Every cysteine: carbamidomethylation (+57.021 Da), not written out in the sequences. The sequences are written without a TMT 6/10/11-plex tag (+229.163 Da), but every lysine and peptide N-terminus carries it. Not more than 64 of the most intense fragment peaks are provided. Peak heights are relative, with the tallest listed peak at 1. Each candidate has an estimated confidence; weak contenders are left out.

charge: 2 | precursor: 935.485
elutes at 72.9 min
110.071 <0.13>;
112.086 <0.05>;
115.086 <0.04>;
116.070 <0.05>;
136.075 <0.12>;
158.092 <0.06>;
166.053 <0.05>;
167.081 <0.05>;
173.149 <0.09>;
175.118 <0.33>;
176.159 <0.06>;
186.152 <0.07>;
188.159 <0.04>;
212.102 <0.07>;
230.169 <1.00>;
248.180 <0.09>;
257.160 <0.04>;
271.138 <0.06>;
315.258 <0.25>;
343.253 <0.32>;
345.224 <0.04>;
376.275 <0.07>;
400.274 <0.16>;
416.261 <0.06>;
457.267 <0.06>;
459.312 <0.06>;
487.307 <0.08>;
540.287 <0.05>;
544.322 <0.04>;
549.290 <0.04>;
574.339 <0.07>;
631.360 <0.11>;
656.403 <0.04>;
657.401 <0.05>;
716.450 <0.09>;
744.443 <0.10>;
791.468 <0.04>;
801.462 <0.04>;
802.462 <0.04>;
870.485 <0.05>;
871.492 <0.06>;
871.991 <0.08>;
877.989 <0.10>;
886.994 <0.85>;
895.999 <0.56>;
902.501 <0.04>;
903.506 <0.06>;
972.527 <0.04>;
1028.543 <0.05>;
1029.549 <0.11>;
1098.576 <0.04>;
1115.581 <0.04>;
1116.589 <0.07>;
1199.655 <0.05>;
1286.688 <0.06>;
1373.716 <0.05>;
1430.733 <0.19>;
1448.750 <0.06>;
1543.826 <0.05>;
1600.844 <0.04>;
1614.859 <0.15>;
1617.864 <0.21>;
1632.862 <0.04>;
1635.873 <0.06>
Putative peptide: LGSSGLGS[Phospho]ASSIQAAVR (prob. 75%); or LGSSGLGSASS[Phospho]IQAAVR (prob. 20%)
Protein's organism: Homo sapiens | Precursor neutral mass: 1868.955 Da
Peak identities (best match):
m/z 175.118: y_1
m/z 345.224: y_3
m/z 416.261: y_4
m/z 544.322: y_5
m/z 657.401: y_6
m/z 902.501: y_9
m/z 343.253: b_1
m/z 400.274: b_2
m/z 487.307: b_3
m/z 574.339: b_4
m/z 631.360: b_5
m/z 744.443: b_6
m/z 801.462: b_7
m/z 158.092: y_1-NH3
m/z 257.160: y_2-NH3
m/z 870.485: b_8-H3PO4
m/z 1115.581: b_11-H3PO4
m/z 315.258: a_1
m/z 459.312: a_3
m/z 716.450: a_6
m/z 271.138: int QAA
m/z 112.086: R-NH3 immonium
m/z 230.169: intact tag
m/z 802.462: b_7 isotope

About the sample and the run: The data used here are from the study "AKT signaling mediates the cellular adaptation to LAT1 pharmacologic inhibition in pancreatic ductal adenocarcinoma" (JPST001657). Sample: Homo sapiens. The study asks how pancreatic cancer cells adapt to pharmacologic inhibition of the amino acid transporter LAT1. MIA PaCa-2 cells were treated with the LAT1 inhibitor JPH203, and a second experiment combined it with the AKT inhibitor MK-2206. Each experiment is one TMT-multiplexed set: the phosphoproteomics set was enriched by IMAC and run as several fractions, and the combination set was run as two runs. Digestion of the proteins employed trypsin. Instrument: Q Exactive.